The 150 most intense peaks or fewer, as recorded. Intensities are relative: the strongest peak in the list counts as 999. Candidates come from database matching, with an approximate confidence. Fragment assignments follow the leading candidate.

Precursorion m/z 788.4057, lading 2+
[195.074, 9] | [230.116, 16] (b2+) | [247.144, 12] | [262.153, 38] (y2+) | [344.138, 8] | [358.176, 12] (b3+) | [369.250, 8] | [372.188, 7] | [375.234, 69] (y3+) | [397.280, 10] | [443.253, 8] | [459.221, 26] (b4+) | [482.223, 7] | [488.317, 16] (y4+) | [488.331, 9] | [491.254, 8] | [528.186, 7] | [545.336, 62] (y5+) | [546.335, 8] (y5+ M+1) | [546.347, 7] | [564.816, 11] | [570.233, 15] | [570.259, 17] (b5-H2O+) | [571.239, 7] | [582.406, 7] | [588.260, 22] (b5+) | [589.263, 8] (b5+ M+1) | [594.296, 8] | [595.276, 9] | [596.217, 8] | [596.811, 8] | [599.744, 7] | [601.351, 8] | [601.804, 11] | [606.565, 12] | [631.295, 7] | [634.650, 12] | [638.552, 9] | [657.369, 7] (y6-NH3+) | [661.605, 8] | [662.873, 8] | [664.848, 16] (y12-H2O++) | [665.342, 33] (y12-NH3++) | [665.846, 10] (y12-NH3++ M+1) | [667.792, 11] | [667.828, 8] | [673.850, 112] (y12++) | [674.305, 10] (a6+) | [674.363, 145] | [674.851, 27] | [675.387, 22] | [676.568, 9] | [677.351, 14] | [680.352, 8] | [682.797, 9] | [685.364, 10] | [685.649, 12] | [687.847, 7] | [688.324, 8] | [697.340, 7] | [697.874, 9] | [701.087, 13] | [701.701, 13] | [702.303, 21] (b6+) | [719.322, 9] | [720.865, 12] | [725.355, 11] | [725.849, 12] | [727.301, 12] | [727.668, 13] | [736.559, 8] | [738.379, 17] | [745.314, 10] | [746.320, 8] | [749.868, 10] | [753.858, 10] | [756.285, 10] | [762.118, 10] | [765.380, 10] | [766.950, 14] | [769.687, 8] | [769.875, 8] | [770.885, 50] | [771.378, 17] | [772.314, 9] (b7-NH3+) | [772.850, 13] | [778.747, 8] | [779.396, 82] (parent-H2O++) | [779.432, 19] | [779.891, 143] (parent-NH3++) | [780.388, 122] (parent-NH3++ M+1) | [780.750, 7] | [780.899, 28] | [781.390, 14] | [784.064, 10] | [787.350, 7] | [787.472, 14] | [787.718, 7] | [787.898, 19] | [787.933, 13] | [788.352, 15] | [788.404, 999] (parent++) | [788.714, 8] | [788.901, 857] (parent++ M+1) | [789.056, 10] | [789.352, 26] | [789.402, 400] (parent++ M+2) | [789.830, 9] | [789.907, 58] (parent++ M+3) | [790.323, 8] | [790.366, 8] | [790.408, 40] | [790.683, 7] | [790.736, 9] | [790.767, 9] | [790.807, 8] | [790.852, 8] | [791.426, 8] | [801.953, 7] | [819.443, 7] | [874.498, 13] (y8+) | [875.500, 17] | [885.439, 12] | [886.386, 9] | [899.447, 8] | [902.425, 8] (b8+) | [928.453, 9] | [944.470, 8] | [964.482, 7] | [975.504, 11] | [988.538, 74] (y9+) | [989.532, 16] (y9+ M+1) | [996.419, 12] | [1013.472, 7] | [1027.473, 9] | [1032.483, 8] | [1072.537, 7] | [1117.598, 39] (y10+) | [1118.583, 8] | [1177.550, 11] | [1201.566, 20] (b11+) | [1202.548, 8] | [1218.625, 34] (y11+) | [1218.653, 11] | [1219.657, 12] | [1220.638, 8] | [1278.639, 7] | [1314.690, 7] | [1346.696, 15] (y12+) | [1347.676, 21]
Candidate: TQQTENSLEGLISR - 99%
PTMs: none
Formula: C64H110N20O26
Theoretical neutral mass: 1574.7900 Da
Explained intensity: 71%
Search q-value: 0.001
Measured neutral mass: 1574.797 Da

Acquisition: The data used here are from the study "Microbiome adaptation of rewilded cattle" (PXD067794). Sample species: Bos taurus. Sample conditions: material: feces; setting: rewilded free-ranging herd, forest and coastal foraging; extract: microbial cell protein, in-gel tryptic digest. The digestion used trypsin. MS instrument: timsTOF Pro.